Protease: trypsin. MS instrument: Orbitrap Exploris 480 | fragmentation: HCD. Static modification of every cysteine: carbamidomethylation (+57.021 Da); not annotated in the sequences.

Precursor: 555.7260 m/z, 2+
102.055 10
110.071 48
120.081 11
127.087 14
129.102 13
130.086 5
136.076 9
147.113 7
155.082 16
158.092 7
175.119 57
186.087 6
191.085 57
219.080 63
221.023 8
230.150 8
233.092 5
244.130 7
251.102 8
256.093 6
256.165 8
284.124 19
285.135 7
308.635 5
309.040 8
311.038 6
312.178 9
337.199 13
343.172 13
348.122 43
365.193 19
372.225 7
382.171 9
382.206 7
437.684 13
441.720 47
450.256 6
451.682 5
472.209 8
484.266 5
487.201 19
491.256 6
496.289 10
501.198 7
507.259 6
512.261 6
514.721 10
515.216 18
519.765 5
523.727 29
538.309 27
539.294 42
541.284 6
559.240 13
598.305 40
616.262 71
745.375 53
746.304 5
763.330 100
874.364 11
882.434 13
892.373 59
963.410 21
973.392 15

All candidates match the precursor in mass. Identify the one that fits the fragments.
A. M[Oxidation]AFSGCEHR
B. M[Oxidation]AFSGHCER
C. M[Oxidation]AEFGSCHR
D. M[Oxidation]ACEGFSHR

C.

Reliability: 0.99
Matched peaks:
immonium E	102.055
immonium H	110.071
immonium F	120.081
b2-CH4SO	155.082
y1-NH3	158.092
y1	175.119
a2	191.085
b2	219.080
b3-CH4SO	284.124
y5(2+)	308.635
y2	312.178
b3	348.122
y6(2+)	382.171
y7-H2O(2+)	437.684
y3	472.209
prec-CH4SO(2+)	523.727
y4	559.240
y5	616.262
y6-NH3	746.304
y6	763.330
y7-H2O	874.364
y7	892.373
y8	963.410
Likely co-fragmented peptide: AGVHFGHQTR (2+, m/z 555.28): b4 365.193, b5 512.261, y4 541.284, y5 598.305, y6 745.375, y7 882.434